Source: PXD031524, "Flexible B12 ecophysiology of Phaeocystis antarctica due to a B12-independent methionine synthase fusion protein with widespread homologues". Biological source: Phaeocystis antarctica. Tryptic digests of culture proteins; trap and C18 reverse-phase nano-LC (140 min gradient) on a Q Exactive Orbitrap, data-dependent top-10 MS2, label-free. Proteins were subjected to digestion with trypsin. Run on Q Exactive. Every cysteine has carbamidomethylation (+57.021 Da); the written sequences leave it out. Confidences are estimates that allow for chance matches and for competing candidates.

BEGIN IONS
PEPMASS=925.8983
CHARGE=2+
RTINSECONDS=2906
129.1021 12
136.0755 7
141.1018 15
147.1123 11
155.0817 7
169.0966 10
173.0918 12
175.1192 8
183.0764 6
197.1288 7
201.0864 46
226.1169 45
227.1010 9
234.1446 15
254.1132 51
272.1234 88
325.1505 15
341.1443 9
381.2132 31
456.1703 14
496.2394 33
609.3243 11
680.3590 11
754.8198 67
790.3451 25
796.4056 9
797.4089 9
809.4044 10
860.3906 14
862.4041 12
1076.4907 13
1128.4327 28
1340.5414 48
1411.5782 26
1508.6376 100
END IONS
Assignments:
| m/z | ion |
|---|---|
| 1508.6376 | y14+ |
| 272.1234 | b3+ |
| 754.8198 | y14++ |
| 254.1132 | b3-H2O+ |
| 1340.5414 | y12+ |
| 201.0864 | b2+ |
| 226.1169 | internal-PAG |
| 496.2394 | y4+ |
| 381.2132 | y3+ |
| 1411.5782 | y13+ |
| 790.3451 | y15++ |
| 234.1446 | y2+ |
| 325.1505 | b4-H2O+ |
| 141.1018 | internal-AP-CO |
| 456.1703 | internal-PAGDD |
| 129.1021 | y1-H2O+ |
| 173.0918 | a2+ |
| 680.3590 | y6+ |
| 609.3243 | y5+ |
| 147.1123 | y1+ |
| 809.4044 | y7+ |
| 169.0966 | internal-AP |
| 341.1443 | internal-PAGD |
| 183.0764 | b2-H2O+ |
ID: EAAAPAGDDEDEALDFSK
Confidence: very strong
Elemental formula: C77H115N19O34
Theoretical neutral mass: 1849.7854 Da
Bond coverage: 12 of 17
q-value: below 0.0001
Source protein: Translation initiation factor IF2/IF5 domain-containing protein (PANT1444_LOCUS20296, A0A7S0I400)
Protein's organism: Phaeocystis antarctica
Observed mass: 1849.782 Da
Order taken from the database: E1-A2, G7-D11